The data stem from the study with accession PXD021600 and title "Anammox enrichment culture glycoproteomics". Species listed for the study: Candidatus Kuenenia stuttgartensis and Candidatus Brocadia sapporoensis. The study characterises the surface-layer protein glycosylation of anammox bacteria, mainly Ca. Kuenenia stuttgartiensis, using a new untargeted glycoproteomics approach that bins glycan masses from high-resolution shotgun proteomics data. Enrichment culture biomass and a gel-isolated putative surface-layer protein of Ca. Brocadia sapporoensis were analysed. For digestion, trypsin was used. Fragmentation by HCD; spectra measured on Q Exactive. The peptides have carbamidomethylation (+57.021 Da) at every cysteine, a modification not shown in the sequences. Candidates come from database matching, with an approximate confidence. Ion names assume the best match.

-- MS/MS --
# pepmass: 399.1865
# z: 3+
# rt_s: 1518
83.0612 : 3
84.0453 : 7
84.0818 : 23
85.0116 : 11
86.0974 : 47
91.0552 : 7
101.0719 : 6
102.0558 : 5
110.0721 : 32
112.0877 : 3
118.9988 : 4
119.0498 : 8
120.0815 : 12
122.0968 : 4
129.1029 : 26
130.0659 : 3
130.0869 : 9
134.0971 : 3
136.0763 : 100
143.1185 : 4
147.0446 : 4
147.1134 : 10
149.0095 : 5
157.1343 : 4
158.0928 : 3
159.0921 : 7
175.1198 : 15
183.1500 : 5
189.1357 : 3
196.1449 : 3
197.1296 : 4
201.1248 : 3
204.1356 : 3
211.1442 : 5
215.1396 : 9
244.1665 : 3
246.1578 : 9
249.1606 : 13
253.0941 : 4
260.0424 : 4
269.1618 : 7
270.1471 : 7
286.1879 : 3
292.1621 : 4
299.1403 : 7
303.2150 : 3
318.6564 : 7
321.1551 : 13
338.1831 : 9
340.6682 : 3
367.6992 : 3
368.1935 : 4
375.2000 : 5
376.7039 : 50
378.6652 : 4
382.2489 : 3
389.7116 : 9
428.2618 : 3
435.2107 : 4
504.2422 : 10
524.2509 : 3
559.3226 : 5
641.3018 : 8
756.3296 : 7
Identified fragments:
ion	m/z
imm. E-H2O	84.0453
imm. L/I	86.0974
imm. E	102.0558
imm. H	110.0721
imm. R-NH3	112.0877
imm. Y	136.0763
y1-NH3+	158.0928
y1+	175.1198
y2+	246.1578
int. DH	253.0941
a2+	299.1403
y5++	321.1551
y3+	375.2000
y6++	378.6652
y7++	435.2107
y4+	504.2422
y5+	641.3018
y6+	756.3296
ID: YYLDHEEAR
Certainty: near certain, 99%
Theoretical neutral mass: 1194.5306 Da | Share of listed intensity explained: 46% | Bond coverage: 7 of 8 | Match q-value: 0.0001 | Protein match: Spore protein YkvP/CgeB glycosyl transferase-like domain-containing protein (kustc0635, Q1PVY5) | Protein positions: 307-315